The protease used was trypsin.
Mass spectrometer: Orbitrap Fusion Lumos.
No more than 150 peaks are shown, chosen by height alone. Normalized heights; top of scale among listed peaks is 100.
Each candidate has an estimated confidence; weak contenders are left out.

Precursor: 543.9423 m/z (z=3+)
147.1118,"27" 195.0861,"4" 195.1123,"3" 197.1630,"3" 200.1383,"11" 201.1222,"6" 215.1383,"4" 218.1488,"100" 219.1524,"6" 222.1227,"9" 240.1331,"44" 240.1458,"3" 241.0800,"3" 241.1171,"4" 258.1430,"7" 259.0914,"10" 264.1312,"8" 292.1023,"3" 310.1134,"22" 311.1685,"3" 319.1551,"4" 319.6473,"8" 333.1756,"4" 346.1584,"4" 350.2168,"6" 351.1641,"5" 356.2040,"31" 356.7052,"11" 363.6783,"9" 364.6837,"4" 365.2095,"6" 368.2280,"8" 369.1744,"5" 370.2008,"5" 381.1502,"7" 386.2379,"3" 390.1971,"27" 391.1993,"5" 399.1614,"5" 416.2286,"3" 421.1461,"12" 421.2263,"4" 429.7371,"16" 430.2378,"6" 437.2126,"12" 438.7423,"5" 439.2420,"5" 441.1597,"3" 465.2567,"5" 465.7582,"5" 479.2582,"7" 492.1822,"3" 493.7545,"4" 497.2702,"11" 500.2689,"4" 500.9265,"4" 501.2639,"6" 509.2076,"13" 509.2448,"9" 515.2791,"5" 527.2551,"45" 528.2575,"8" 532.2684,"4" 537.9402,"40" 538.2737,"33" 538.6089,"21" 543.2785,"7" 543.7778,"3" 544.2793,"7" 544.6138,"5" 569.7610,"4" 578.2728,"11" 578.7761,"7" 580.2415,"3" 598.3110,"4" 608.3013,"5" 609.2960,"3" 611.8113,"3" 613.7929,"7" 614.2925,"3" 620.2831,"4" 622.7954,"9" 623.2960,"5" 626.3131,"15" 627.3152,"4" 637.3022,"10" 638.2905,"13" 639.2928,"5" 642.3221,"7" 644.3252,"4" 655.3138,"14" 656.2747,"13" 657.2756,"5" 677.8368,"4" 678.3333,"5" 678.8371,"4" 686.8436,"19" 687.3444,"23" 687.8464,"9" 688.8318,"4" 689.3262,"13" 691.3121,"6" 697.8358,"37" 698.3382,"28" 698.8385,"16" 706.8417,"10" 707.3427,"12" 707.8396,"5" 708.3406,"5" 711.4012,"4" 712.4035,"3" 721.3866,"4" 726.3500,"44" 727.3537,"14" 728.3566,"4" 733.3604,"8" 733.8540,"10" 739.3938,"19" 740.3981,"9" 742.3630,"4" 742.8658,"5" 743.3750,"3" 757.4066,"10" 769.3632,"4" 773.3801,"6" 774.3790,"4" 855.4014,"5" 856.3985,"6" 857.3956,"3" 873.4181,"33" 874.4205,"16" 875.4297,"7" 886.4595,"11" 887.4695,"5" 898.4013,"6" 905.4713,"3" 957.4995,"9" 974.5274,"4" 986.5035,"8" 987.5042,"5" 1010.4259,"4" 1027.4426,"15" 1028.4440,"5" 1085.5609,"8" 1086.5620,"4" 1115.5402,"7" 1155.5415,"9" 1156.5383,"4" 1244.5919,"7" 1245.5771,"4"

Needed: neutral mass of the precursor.
1628.805 Da [(m/z − 1.00728) × 3].

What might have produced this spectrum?
EKKEEIFAQHGDAK
ID confidence: 99%
Could also be: none found

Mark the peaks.
y(1) (147.1118) | HG internal (195.0861) | y(2)-H2O (200.1383) | y(2)-NH3 (201.1222) | y(2) (218.1488) | y(2) iso1 (219.1524) | b(2)-H2O (240.1331) | EE-H2O internal (241.0800) | b(2)-NH3 (241.1171) | b(2) (258.1430) | EE internal (259.0914) | y(5)^2 (264.1312) | HGD internal (310.1134) | y(6)-H2O^2 (319.1551) | y(6)-NH3^2 (319.6473) | y(3) (333.1756) | y(7)^2 (363.6783) | b(3)-H2O (368.2280) | b(6)-H2O^2 (370.2008) | HGDA internal (381.1502) | b(3) (386.2379) | y(4) (390.1971) | y(4) iso1 (391.1993) | y(8)^2 (437.2126) | b(8)-H2O^2 (479.2582) | y(9)^2 (493.7545) | b(4)-H2O (497.2702) | KEEI internal (500.2689) | y(13)^3 (500.9265) | y(13)^3 iso1 (501.2639) | y(5)-H2O (509.2448) | b(4) (515.2791) | y(5) (527.2551) | y(5) iso1 (528.2575) | parent-H2O^3 (537.9402) | parent-H2O^3 iso1 (538.2737) | parent-H2O^3 iso2 (538.6089) | b(10)-H2O^2 (611.8113) | y(11)-H2O^2 (613.7929) | y(11)-H2O^2 iso1 (614.2925) | y(11)^2 (622.7954) | y(11)^2 iso1 (623.2960) | b(5)-H2O (626.3131) | b(5)-H2O iso1 (627.3152) | y(6)-H2O (637.3022) | y(6)-NH3 (638.2905) | y(6)-NH3 iso1 (639.2928) | b(5) (644.3252) | y(6) (655.3138) | y(12)-H2O^2 (677.8368) | y(12)-NH3^2 (678.3333) | y(12)-NH3^2 iso1 (678.8371) | y(12)^2 (686.8436) | y(12)^2 iso1 (687.3444) | y(12)^2 iso2 (687.8464) | b(12)-H2O^2 (697.8358) | b(12)-H2O^2 iso1 (698.3382) | b(12)-H2O^2 iso2 (698.8385) | b(12)^2 (706.8417) | b(12)^2 iso1 (707.3427) | b(12)^2 iso2 (707.8396) | b(12)^2 iso3 (708.3406) | y(7) (726.3500) | y(7) iso1 (727.3537) | y(7) iso2 (728.3566) | b(13)-H2O^2 (733.3604) | b(6)-H2O (739.3938) | b(6)-H2O iso1 (740.3981) | b(13)^2 (742.3630) | b(13)^2 iso1 (742.8658) | b(6) (757.4066) | y(8)-H2O (855.4014) | y(8)-NH3 (856.3985) | y(8)-NH3 iso1 (857.3956) | y(8) (873.4181) | y(8) iso1 (874.4205) | y(8) iso2 (875.4297) | b(7)-H2O (886.4595) | b(7)-H2O iso1 (887.4695) | b(8)-H2O (957.4995) | y(9) (986.5035) | y(9) iso1 (987.5042) | b(9)-H2O (1085.5609) | b(9)-H2O iso1 (1086.5620) | y(10) (1115.5402) | y(11) (1244.5919)